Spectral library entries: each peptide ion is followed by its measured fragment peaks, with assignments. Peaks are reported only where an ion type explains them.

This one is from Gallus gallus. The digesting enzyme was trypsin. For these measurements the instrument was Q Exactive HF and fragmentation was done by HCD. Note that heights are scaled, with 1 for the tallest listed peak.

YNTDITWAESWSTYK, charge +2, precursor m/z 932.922
129.102	0.09 [y1-H2O]
130.086	0.06 [y1-NH3]
136.076	1.00 [immonium Y]
147.113	0.11 [y1]
159.092	0.13 [immonium W]
198.088	0.04 [internal NT-H2O]
199.071	0.05 [internal TD-H2O]
215.139	0.03 [internal IT]
216.098	0.21 [internal NT]
217.081	0.07 [internal TD]
250.119	0.11 [a2]
261.087	0.20 [b2-NH3]
274.119	0.04 [internal SW]
278.114	0.62 [b2]
288.136	0.06 [internal TW]
310.177	0.13 [y2]
312.156	0.05 [internal TDI-H2O]
313.114	0.07 [internal NTD-H2O]
330.167	0.08 [internal TDI]
331.125	0.15 [internal NTD]
361.151	0.09 [b3-H2O]
362.136	0.04 [b3-NH3]
379.162	0.12 [b3]
387.167	0.04 [internal WAE]
411.225	0.13 [y3]
431.214	0.04 [internal TDIT]
474.197	0.03 [internal WAES]
476.178	0.10 [b4-H2O]
477.163	0.13 [b4-NH3]
494.189	0.30 [b4]
498.257	0.30 [y4]
579.279	0.06 [a5]
589.258	0.04 [b5-H2O]
590.249	0.04 [b5-NH3]
607.268	0.05 [b5]
684.337	0.17 [y5]
690.308	0.04 [b6-H2O]
691.297	0.04 [b6-NH3]
771.369	0.30 [y6]
882.400	0.04 [y7-H2O]
900.411	0.25 [y7]
953.437	0.03 [y8-H2O]
971.447	0.47 [y8]
1157.528	0.36 [y9]
1240.564	0.05 [y10-H2O]
1258.575	0.52 [y10]
1371.660	0.10 [y11]
1486.689	0.08 [y12]
1587.737	0.07 [y13]
Reliability: almost certain, 99%

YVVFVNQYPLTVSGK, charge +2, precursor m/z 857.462
120.081	0.32 [immonium F]
129.102	0.17 [y1-H2O]
130.086	0.07 [y1-NH3]
136.076	0.71 [immonium Y]
147.113	0.12 [y1]
199.144	0.06 [internal VV]
201.123	0.10 [internal TV]
204.134	0.09 [y2]
211.144	0.06 [internal PL]
219.149	0.28 [internal VF-CO]
233.129	0.08 [internal YP-CO]
235.144	0.79 [a2]
243.109	0.13 [internal NQ]
247.144	0.28 [internal VF]
261.124	0.09 [internal YP]
263.139	1.00 [b2]
291.167	0.27 [y3]
294.182	0.07 [internal PLT-H2O]
312.194	0.07 [internal PLT]
346.214	0.13 [internal VVF]
362.208	0.39 [b3]
390.237	0.11 [y4]
406.171	0.09 [internal NQY]
481.282	0.13 [a4]
491.285	0.17 [y5]
509.279	0.15 [b4]
701.420	0.92 [y7]
864.484	0.34 [y8]
992.541	0.09 [y9]
1088.569	0.28 [y10-H2O]
1106.584	0.35 [y10]
1205.655	0.17 [y11]
1352.721	0.15 [y12]
Reliability: almost certain, 99%

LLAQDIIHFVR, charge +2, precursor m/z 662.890
120.081	0.49 [immonium F]
157.134	0.08 [internal LA-CO]
158.092	0.04 [y1-NH3]
175.119	0.38 [y1]
185.129	0.08 [internal LA]
199.181	1.00 [a2]
200.103	0.14 [internal AQ]
201.124	0.07 [internal DI-CO]
227.176	0.68 [b2]
229.118	0.04 [internal DI]
244.093	0.08 [internal QD]
274.188	0.09 [y2]
298.213	0.09 [b3]
313.189	0.04 [internal LAQ]
315.130	0.21 [internal AQD]
357.176	0.04 [internal QDI]
421.257	0.21 [y3]
428.214	0.11 [internal LAQD]
541.295	0.14 [b5]
549.807	0.06 [y9²⁺]
558.316	0.47 [y4]
654.383	0.05 [b6]
671.400	0.47 [y5]
784.485	0.37 [y6]
899.511	0.62 [y7]
1010.546	0.10 [y8-NH3]
1027.570	0.39 [y8]
1081.581	0.10 [y9-NH3]
1098.605	0.87 [y9]
1211.692	0.07 [y10]
Reliability: almost certain, 99%